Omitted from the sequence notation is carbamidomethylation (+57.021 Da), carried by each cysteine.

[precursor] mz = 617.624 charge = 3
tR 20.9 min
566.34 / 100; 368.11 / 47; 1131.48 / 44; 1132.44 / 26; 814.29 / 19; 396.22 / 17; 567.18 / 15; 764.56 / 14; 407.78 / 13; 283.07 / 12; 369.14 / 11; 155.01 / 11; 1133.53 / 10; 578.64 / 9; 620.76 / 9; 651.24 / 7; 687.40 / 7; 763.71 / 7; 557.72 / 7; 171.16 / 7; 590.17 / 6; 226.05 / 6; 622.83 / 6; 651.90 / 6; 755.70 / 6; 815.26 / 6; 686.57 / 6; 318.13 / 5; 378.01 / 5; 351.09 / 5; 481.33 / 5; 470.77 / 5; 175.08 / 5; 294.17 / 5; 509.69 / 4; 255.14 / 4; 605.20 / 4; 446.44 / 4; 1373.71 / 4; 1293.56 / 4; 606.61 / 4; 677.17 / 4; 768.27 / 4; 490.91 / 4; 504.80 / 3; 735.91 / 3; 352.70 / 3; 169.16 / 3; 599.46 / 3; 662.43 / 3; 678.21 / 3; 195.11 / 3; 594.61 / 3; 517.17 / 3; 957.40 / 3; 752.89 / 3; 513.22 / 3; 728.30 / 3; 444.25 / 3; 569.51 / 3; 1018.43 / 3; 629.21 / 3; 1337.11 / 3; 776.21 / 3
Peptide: no confident match
Neutral mass: 1849.850 Da

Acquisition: The sample was prepared from Homo sapiens. Conditions of this sample: material: skeletal muscle biopsy; clinical group: healthy (no neuromuscular disorder); extract: whole tissue protein lysate, tryptic digest. enzyme=trypsin. Fragmentation: HCD; instrument: Orbitrap Fusion Lumos. Expect fragment mass errors of up to 0.5 m/z.